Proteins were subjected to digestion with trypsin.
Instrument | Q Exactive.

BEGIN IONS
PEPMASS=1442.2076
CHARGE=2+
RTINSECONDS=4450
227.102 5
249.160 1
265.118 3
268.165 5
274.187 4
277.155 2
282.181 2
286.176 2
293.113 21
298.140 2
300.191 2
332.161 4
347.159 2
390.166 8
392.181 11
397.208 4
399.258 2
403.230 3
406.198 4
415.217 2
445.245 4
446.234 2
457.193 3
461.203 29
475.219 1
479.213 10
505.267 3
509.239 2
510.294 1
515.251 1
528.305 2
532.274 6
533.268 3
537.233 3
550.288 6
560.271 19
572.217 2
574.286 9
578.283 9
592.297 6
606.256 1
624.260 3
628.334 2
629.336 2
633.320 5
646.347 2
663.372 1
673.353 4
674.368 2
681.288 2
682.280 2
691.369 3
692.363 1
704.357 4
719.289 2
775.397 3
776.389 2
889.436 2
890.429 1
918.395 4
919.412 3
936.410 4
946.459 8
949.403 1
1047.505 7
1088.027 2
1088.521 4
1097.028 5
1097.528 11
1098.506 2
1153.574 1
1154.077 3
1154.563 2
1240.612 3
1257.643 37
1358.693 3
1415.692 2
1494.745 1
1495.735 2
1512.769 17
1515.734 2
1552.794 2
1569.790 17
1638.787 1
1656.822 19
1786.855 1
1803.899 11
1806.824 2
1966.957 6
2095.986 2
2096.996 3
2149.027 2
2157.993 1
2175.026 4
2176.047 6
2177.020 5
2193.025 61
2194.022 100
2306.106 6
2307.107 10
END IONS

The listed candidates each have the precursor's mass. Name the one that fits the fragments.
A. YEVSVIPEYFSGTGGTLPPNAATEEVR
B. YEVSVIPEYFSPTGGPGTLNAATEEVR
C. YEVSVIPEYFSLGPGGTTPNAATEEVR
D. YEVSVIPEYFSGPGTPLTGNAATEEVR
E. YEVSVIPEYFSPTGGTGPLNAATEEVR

D, namely YEVSVIPEYFSGPGTPLTGNAATEEVR. Count of matched b and y ions: 22 for A, 22 for B, 22 for C, 26 for D and 22 for E.

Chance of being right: 0.99
Fragment annotation: 274.187 y2+, 403.230 y3+, 532.274 y4+, 633.320 y5+, 704.357 y6+, 775.397 y7+, 889.436 y8+, 946.459 y9+, 1047.505 y10+, 1257.643 y12+, 1358.693 y13+, 1512.769 y15+, 1569.790 y16+, 1656.822 y17+, 1803.899 y18+, 1966.957 y19+, 2095.986 y20+, 2193.025 y21+, 1097.028 y21++, 2306.106 y22+, 1153.574 y22++, 293.113 b2+, 392.181 b3+, 479.213 b4+, 578.283 b5+, 691.369 b6+, 515.251 y4-NH3+, 1240.612 y12-NH3+, 1494.745 y15-H2O+, 1495.735 y15-NH3+, 776.389 y16-H2O++, 1786.855 y18-NH3+, 2175.026 y21-H2O+, 1088.027 y21-H2O++, 1088.521 y21-NH3++, 461.203 b4-H2O+, 560.271 b5-H2O+, 673.353 b6-H2O+, 265.118 a2+, 550.288 a5+, 663.372 a6+, 227.102 internal PE, 268.165 internal VSV-H2O, 282.181 internal SVI-H2O, 286.176 internal VSV, 300.191 internal SVI, 390.166 internal PEY, 399.258 internal VSVI, 415.217 internal EVSV, 537.233 internal PEYF, 681.288 internal PEYFSG, 1097.528 y21++ isotope, 1154.077 y22++ isotope, 2096.996 y20+ isotope, 2176.047 y21-H2O+ isotope, 2194.022 y21+ isotope, 2307.107 y22+ isotope